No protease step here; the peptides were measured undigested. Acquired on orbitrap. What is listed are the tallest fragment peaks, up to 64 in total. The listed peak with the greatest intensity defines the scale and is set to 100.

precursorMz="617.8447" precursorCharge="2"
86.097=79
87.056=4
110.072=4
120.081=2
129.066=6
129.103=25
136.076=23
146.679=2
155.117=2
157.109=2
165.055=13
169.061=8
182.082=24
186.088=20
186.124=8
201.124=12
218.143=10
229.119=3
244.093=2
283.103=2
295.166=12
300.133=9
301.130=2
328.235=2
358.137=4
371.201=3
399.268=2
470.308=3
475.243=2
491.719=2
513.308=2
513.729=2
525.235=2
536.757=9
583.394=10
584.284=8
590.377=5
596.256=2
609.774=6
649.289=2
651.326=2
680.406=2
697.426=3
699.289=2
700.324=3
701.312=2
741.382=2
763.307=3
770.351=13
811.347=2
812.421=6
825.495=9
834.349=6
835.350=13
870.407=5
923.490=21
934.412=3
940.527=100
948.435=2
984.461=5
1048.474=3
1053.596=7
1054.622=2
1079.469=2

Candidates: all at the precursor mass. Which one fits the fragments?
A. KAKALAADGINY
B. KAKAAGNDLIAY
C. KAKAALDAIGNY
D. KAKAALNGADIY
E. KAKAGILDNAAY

Answer: D

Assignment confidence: 0.99
Interpreted peaks:
| m/z | ion |
|---|---|
| 86.097 | Imm-L/I |
| 87.056 | Imm-N |
| 129.066 | int(GA) |
| 136.076 | Imm-Y |
| 182.082 | y1 |
| 201.124 | int(DI-CO) |
| 229.119 | int(DI) |
| 244.093 | int(GAD) |
| 295.166 | y2 |
| 328.235 | b3 |
| 358.137 | int(NGAD) |
| 399.268 | b4 |
| 470.308 | b5 |
| 583.394 | b6 |
| 680.406 | b7-NH3 |
| 697.426 | b7 |
| 825.495 | b9 |
| 923.490 | b10-NH3 |
| 940.527 | b10 |
| 1053.596 | b11 |